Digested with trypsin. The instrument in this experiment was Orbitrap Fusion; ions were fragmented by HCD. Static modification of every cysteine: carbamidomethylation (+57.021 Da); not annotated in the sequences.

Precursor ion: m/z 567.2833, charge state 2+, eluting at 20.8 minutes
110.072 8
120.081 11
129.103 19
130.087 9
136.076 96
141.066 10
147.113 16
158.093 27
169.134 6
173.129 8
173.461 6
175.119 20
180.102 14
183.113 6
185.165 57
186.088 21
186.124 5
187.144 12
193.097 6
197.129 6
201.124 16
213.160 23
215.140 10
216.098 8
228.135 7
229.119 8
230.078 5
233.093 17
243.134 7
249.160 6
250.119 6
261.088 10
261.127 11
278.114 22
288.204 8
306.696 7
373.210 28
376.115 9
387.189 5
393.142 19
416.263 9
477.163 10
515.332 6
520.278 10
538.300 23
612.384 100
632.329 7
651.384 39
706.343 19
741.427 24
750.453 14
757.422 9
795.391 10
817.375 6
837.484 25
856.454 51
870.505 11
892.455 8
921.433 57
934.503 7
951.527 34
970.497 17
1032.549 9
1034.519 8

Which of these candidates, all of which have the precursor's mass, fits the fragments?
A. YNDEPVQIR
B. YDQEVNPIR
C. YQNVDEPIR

A. The matched b and y ions number 11 for A, 3 for B and 3 for C.

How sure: almost certain, 99%
Marked peaks:
136.08: imm Y
158.09: y1-NH3
175.12: y1
250.12: a2
261.09: b2-NH3
278.11: b2
288.20: y2
306.70: y5++
376.12: b3-NH3
393.14: b3
416.26: y3
515.33: y4
612.38: y5
741.43: y6
856.45: y7
970.50: y8